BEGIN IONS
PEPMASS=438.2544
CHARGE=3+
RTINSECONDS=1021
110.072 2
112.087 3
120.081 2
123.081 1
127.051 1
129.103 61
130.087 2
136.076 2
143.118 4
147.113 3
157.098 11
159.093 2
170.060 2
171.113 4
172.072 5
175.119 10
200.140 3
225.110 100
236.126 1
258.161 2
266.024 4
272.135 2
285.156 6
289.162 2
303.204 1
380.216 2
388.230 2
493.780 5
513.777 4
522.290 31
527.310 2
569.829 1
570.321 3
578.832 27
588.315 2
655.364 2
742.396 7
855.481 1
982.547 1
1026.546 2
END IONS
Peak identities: 175.119 y1 +R | 289.162 y2 +N | 388.230 y3 +V | 380.216 y6++ +SQR | 493.780 y8++ +NL | 522.290 y9++ +G | 578.832 y10++ +L | 157.098 b2 +GV | 272.135 y2-NH3 | 527.310 y4-NH3 | 655.364 y5-NH3 | 742.396 y6-NH3 | 855.481 y7-NH3 | 1026.546 y9-NH3 | 513.777 y9-NH3++ | 570.321 y10-NH3++ | 129.103 a2 | 143.118 int LG-CO | 171.113 int LG | 172.072 int GN | 285.156 int LGN | 112.087 R-NH3 immonium
Ranked matches:
1. GVLGNLSQRVNR (confidence 99%)
PTMs: none | Elemental formula: C54H97N21O17 | Mass error: +3.2 ppm | Share of listed intensity explained: 60% | Backbone bonds with an ion: 7 of 11 | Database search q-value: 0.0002 | Source protein: ATP synthase gamma chain (atpG, A0A0K2G6Y5) | Protein positions: 51-62 | Protein's organism: Nitrospira moscoviensis | Order taken from the database: G1-V2, N5-L6, S7-R9

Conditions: In terms of species, the sample is from Nitrospira moscoviensis. Sample details: strain: M-1; genome: NZ_CP011801.1; material: cells; medium: NOB mineral salts medium with nitrite; setting: membrane bioreactor, steady state; extract: membrane protein fraction (DDM solubilised). Digestion was done with trypsin. Recorded on Q Exactive.